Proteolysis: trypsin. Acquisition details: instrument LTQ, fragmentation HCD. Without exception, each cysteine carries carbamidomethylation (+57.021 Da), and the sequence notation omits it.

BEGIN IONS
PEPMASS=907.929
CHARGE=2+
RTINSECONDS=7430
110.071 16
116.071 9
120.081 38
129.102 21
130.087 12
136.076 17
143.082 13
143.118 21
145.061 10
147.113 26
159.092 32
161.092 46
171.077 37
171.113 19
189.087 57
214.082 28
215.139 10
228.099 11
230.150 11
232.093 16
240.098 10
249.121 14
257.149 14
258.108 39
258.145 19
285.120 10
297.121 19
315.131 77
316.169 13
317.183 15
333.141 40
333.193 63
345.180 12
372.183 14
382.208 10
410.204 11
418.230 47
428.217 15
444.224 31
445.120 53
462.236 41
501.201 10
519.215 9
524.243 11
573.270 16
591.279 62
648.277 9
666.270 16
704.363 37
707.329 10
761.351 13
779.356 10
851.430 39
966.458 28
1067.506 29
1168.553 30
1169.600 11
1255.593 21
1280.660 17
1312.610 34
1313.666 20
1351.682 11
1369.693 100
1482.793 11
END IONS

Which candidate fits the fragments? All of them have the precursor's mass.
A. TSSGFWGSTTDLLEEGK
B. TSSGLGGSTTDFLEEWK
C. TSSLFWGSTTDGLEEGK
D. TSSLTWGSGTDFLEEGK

B

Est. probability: 99%
Annotation: y1 147.113, y2 333.193, y3 462.236, y4 591.279, y5 704.363, y6 851.430, y7 966.458, y8 1067.506, y9 1168.553, y10 1255.593, y11 1312.610, b2 189.087, b4 333.141, y1-H2O 129.102, y1-NH3 130.087, y2-NH3 316.169, y3-H2O 444.224, y4-H2O 573.270, b2-H2O 171.077, b3-H2O 258.108, b4-H2O 315.131, b5-H2O 428.217, a2 161.092, internal GL-CO 143.118, internal SG 145.061, internal GL 171.113, internal SSG-H2O 214.082, internal SSG 232.093, internal SGL 258.145, internal SSGL 345.180, immonium F 120.081, immonium W 159.092